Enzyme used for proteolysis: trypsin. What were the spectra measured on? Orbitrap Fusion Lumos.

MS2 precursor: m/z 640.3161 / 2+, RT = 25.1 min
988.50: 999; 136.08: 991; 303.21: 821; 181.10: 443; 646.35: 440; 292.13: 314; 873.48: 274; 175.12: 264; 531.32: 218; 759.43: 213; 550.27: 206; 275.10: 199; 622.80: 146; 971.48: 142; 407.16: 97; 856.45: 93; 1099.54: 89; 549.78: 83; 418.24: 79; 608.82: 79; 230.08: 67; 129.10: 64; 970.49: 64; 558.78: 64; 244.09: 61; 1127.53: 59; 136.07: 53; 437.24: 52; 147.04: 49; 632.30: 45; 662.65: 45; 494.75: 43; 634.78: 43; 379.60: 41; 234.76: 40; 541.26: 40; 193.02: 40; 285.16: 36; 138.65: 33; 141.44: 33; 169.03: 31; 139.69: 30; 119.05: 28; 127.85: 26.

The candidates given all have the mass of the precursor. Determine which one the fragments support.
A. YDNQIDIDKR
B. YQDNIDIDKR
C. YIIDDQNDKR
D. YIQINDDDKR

B, i.e. YQDNIDIDKR. The counts of b and y ions that match are 7 for A, 13 for B, 4 for C and 4 for D.

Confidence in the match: 99%
Annotation:
- 175.12: y_1
- 303.21: y_2
- 418.24: y_3
- 531.32: y_4
- 646.35: y_5
- 759.43: y_6
- 873.48: y_7
- 437.24: y_7 2+
- 988.50: y_8
- 494.75: y_8 2+
- 558.78: y_9 2+
- 292.13: b_2
- 407.16: b_3
- 856.45: y_7-NH3
- 970.49: y_8-H2O
- 971.48: y_8-NH3
- 1099.54: y_9-NH3
- 549.78: y_9-H2O 2+
- 550.27: y_9-NH3 2+
- 275.10: b_2-NH3
- 230.08: int. DN
- 244.09: int. QD
- 136.08: immonium Y